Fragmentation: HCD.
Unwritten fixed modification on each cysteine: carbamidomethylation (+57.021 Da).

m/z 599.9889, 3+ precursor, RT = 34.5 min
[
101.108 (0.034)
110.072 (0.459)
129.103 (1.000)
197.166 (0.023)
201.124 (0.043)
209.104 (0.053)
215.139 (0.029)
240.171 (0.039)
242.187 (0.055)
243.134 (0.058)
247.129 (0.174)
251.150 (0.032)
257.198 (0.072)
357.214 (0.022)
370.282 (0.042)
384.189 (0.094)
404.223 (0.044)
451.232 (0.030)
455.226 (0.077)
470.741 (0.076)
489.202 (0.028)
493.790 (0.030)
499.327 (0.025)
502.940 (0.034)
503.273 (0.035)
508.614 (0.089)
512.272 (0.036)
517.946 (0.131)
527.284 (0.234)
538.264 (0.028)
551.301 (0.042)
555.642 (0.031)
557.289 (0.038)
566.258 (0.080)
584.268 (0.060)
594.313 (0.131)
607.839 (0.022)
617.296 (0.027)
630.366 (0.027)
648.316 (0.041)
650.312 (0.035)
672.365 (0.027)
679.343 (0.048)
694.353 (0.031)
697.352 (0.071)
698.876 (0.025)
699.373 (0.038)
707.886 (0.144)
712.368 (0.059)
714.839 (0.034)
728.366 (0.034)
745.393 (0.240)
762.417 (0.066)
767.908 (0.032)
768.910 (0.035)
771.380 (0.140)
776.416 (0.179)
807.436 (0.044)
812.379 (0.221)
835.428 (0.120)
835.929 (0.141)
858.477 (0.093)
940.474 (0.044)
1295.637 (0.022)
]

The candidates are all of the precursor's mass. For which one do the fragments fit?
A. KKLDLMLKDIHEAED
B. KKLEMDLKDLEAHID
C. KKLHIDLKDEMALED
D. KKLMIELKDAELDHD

KKLEMDLKDLEAHID, listed as B.

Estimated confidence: secure
What each peak is:
ion	m/z
a1+	101.108
imm. H	110.072
b2++	129.103
int AH	209.104
int LE-CO	215.139
b2-NH3+	240.171
int KL	242.187
int LE	243.134
y2+	247.129
int HI	251.150
b2+	257.198
int DLK	357.214
b3+	370.282
y3+	384.189
int LEAH	451.232
y4+	455.226
y8++	470.741
int LEMD	489.202
b8++	493.790
b4+	499.327
y9++	527.284
b9++	551.301
y14+++	557.289
y5-H2O+	566.258
y5+	584.268
parent-NH3+++	594.313
b5+	630.366
y11++	650.312
b11++	672.365
y6-H2O+	679.343
y6+	697.352
b12-H2O++	698.876
b12-NH3++	699.373
b12++	707.886
y12++	714.839
b6-NH3+	728.366
b6+	745.393
b13-NH3++	767.908
y13++	771.380
b13++	776.416
y7+	812.379
y14++	835.428
y14++ iso1	835.929
b7+	858.477
y8+	940.474